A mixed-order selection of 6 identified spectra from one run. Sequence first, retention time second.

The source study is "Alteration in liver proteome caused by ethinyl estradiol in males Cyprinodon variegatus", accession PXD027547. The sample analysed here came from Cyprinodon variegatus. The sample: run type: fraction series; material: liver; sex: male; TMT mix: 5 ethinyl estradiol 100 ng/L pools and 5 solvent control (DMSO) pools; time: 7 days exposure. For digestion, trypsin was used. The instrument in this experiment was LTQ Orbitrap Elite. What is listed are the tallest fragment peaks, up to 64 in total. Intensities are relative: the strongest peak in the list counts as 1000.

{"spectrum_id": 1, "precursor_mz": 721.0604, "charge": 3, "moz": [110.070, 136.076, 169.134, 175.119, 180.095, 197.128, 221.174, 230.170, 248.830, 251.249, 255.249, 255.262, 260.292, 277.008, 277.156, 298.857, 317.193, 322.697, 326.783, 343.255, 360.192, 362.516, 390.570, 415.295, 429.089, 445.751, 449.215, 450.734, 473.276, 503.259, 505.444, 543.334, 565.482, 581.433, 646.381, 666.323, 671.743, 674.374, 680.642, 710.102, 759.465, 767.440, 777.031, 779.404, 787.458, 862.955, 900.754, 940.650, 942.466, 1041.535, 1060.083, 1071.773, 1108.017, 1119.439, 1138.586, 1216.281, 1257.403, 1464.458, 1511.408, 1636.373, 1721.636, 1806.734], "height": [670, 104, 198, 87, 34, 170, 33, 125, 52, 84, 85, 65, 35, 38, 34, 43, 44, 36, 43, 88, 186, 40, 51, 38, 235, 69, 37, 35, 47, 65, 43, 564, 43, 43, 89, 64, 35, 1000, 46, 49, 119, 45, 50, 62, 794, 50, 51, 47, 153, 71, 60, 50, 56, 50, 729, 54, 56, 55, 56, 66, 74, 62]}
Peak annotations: 110.07 -> H immonium | 136.08 -> Y immonium | 169.13 -> int. VP-CO | 175.12 -> y(1) | 197.13 -> int. VP | 230.17 -> tag ion | 277.16 -> int. YL | 317.19 -> y(3) | 343.26 -> b(1) | 360.19 -> int. PVY | 473.28 -> int. PVYL | 503.26 -> y(5) | 543.33 -> b(3) | 646.38 -> a(4) | 666.32 -> y(6) | 674.37 -> b(4) | 759.47 -> a(5) | 779.40 -> y(7) | 787.46 -> b(5) | 942.47 -> y(8) | 1041.54 -> y(9) | 1138.59 -> y(10)
Candidates, best first: {"(+229.16)-LAEMLHVPVYLYGEAAR": "99%"}
Retention time: 160.1 min

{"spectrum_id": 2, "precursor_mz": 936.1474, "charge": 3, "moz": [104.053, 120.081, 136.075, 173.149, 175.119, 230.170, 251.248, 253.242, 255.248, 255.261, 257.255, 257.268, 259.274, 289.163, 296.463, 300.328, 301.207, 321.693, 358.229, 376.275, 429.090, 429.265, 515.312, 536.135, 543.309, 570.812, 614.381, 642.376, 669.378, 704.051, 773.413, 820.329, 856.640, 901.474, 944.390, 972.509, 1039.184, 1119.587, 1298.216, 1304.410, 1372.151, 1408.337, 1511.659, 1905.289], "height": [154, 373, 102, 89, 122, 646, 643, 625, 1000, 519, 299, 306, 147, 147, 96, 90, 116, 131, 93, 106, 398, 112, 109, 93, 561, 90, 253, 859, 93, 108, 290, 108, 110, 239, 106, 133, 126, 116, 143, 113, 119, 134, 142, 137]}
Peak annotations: 104.05 -> M immonium | 120.08 -> F immonium | 136.08 -> Y immonium | 175.12 -> y(1) | 230.17 -> tag ion | 289.16 -> y(2) | 301.21 -> b(1) | 358.23 -> b(2) | 429.27 -> b(3) | 515.31 -> a(4) | 543.31 -> b(4) | 614.38 -> a(5) | 642.38 -> b(5) | 773.41 -> b(6) | 901.47 -> b(7) | 972.51 -> b(8) | 1119.59 -> b(9)
Candidates, best first: {"(+229.16)-AGANVMQAFTFYASDDK(+229.16)LENR": "99%"}
Retention time: 150.6 min

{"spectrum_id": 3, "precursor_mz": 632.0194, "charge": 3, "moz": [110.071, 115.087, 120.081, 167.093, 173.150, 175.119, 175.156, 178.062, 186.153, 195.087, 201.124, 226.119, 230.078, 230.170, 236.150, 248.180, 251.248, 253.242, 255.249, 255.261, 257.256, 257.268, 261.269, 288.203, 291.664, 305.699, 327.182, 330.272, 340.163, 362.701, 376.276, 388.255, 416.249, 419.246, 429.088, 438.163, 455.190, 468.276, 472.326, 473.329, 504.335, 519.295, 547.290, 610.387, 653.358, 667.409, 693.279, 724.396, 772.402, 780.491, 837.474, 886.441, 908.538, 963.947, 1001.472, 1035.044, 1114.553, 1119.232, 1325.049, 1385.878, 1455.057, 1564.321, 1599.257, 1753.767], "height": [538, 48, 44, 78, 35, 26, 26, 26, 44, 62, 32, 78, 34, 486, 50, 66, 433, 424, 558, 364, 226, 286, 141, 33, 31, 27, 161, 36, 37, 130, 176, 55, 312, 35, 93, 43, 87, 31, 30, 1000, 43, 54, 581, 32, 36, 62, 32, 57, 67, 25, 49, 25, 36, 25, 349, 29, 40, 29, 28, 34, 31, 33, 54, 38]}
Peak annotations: 110.07 -> H immonium | 167.09 -> int. GH-CO | 195.09 -> int. GH | 226.12 -> int. PQ | 230.08 -> int. ND | 230.17 -> tag ion | 305.70 -> y(3)^2 | 340.16 -> int. PQN | 376.28 -> y(1) | 388.26 -> a(1) | 416.25 -> b(1) | 455.19 -> int. PQND | 473.33 -> y(2) | 519.30 -> a(2) | 547.29 -> b(2) | 610.39 -> y(3) | 667.41 -> y(4) | 772.40 -> b(4) | 780.49 -> y(5) | 886.44 -> b(5) | 1001.47 -> b(6) | 1114.55 -> b(7)
Candidates, best first: {"(+229.16)-WMPQNDLLGHPK(+229.16)": "99%"}
Retention time: 113.5 min

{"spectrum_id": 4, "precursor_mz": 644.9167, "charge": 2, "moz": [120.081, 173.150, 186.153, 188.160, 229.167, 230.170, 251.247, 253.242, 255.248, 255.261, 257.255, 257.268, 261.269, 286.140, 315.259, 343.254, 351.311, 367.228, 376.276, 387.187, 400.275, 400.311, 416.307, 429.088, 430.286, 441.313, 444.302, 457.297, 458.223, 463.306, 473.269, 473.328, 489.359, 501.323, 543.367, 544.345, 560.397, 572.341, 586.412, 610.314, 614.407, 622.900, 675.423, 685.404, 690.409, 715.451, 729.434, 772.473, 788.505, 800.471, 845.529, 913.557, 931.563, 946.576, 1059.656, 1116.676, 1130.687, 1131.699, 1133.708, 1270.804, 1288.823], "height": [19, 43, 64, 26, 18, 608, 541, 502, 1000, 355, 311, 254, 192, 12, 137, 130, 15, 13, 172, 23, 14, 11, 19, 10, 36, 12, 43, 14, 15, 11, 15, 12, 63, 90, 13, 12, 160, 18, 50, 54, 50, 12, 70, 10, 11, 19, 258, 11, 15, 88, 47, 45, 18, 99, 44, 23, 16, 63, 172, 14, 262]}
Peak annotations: 230.17 -> tag ion | 286.14 -> int. GID | 315.26 -> a(1) | 343.25 -> b(1) | 376.28 -> y(1) | 387.19 -> int. TGID | 416.31 -> a(2) | 444.30 -> b(2) | 473.33 -> a(3) | 489.36 -> y(2) | 501.32 -> b(3) | 543.37 -> y(3)-NH3 | 560.40 -> y(3) | 586.41 -> a(4) | 614.41 -> b(4) | 675.42 -> y(4) | 729.43 -> b(5) | 772.47 -> a(6) | 788.51 -> y(5) | 800.47 -> b(6) | 845.53 -> y(6) | 913.56 -> b(7) | 946.58 -> y(7) | 1288.82 -> parent
Candidates, best first: {"(+229.16)-LTGIDALK(+229.16)": "99%"}
Retention time: 118.1 min

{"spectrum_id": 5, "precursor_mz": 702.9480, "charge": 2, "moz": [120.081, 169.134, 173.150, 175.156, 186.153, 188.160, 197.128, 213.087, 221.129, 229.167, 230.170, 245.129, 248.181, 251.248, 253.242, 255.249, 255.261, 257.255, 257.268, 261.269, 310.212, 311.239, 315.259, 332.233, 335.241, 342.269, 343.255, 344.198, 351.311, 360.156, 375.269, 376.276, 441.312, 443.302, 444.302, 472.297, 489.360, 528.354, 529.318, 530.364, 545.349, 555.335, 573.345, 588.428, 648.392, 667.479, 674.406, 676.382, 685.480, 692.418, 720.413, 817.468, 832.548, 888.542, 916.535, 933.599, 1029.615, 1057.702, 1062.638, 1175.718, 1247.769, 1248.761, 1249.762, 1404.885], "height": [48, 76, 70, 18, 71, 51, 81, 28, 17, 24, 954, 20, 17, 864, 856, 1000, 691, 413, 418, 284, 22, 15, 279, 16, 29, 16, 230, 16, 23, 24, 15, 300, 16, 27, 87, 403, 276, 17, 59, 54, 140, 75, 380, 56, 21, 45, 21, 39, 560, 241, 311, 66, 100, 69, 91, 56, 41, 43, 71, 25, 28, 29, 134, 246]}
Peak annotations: 120.08 -> F immonium | 230.17 -> tag ion | 310.21 -> int. PVL | 315.26 -> a(1) | 343.26 -> b(1) | 344.20 -> int. FPV | 376.28 -> y(1) | 444.30 -> a(2) | 472.30 -> b(2) | 489.36 -> y(2) | 545.35 -> a(3) | 555.34 -> b(3)-H2O | 573.35 -> b(3) | 588.43 -> y(3) | 685.48 -> y(4) | 692.42 -> a(4) | 720.41 -> b(4) | 817.47 -> b(5) | 832.55 -> y(5) | 888.54 -> a(6) | 916.54 -> b(6) | 933.60 -> y(6) | 1029.62 -> b(7) | 1062.64 -> y(7) | 1404.89 -> parent
Candidates, best first: {"(+229.16)-IETFPVLK(+229.16)": "99%"}
Retention time: 133.9 min

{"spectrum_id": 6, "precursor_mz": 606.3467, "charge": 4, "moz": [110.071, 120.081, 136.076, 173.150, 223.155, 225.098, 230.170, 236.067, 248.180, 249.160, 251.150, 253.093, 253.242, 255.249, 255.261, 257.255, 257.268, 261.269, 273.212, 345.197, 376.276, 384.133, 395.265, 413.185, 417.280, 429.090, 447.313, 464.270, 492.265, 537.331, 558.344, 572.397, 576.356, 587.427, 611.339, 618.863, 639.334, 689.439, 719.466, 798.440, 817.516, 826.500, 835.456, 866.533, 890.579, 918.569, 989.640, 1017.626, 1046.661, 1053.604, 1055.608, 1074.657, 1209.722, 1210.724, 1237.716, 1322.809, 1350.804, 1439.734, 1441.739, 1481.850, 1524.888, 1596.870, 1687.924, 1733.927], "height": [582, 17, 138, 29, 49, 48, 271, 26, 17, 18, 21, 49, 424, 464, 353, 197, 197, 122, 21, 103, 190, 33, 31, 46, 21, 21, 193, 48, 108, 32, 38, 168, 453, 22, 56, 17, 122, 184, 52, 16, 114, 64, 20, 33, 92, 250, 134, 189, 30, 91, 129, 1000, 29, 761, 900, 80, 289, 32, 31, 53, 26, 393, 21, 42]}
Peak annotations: 110.07 -> H immonium | 136.08 -> Y immonium | 223.16 -> int. HI-CO | 225.10 -> int. DH-CO | 230.17 -> tag ion | 251.15 -> int. HI | 253.09 -> int. DH | 376.28 -> y(1) | 384.13 -> int. MDH | 447.31 -> y(2) | 558.34 -> y(3)-H2O | 576.36 -> y(3) | 587.43 -> b(1) | 689.44 -> y(4) | 817.52 -> b(3) | 826.50 -> y(5) | 918.57 -> b(4) | 989.64 -> a(5) | 1017.63 -> b(5) | 1046.66 -> a(6) | 1074.66 -> b(6) | 1209.72 -> a(7) | 1237.72 -> b(7) | 1322.81 -> a(8) | 1350.80 -> b(8) | 1481.85 -> b(9) | 1596.87 -> b(10) | 1733.93 -> b(11)
Candidates, best first: {"(+229.16)-K(+229.16)TETVGYIMDHIEAK(+229.16)": "99%"}
Retention time: 121.1 min